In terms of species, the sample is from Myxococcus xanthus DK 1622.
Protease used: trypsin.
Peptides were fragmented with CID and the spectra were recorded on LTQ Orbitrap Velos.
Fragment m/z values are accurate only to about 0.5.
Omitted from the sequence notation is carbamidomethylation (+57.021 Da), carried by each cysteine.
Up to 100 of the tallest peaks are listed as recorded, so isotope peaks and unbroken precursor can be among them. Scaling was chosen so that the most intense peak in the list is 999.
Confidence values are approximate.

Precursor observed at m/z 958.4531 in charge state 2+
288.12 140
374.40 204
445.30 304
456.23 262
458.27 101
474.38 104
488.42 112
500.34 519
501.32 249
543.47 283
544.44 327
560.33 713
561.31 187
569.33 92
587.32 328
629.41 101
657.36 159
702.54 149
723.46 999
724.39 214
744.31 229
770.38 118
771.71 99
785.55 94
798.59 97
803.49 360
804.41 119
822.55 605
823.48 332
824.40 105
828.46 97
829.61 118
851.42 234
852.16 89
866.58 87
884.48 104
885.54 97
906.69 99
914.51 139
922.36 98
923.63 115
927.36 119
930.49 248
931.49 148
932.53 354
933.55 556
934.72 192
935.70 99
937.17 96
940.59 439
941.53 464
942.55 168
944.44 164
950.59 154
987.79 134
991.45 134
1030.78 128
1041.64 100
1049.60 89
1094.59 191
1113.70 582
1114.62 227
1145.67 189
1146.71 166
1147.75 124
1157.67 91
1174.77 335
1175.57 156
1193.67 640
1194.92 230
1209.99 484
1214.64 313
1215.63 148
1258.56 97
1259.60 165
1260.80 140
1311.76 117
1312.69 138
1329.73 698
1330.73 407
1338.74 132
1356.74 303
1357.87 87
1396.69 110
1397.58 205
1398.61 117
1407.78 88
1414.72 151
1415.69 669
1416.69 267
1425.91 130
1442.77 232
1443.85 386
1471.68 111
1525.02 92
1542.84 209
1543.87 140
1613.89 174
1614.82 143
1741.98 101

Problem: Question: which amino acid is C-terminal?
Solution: That is arginine (R).

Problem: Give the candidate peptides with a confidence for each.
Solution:
* DVTSALDTYQVYDAAQR [confident, 99%]

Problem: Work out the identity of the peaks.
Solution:
374.40,y3
445.30,y4
560.33,y5
723.46,y6
822.55,y7
950.59,y8
1113.70,y9
1214.64,y10
1329.73,y11
1442.77,y12
474.38,b5
587.32,b6
702.54,b7
803.49,b8
1094.59,b10
1193.67,b11
1356.74,b12
1471.68,b13
1542.84,b14
1613.89,b15
1741.98,b16
933.55,y8-NH3
1312.69,y11-NH3
456.23,b5-H2O
569.33,b6-H2O
785.55,b8-H2O
1338.74,b12-H2O
561.31,y5 isotope
724.39,y6 isotope
804.41,b8 isotope
823.48,y7 isotope
934.72,y8-NH3 isotope
1114.62,y9 isotope
1215.63,y10 isotope
1330.73,y11 isotope
1357.87,b12 isotope
1543.87,b14 isotope
1614.82,b15 isotope

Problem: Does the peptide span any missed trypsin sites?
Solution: No missed sites.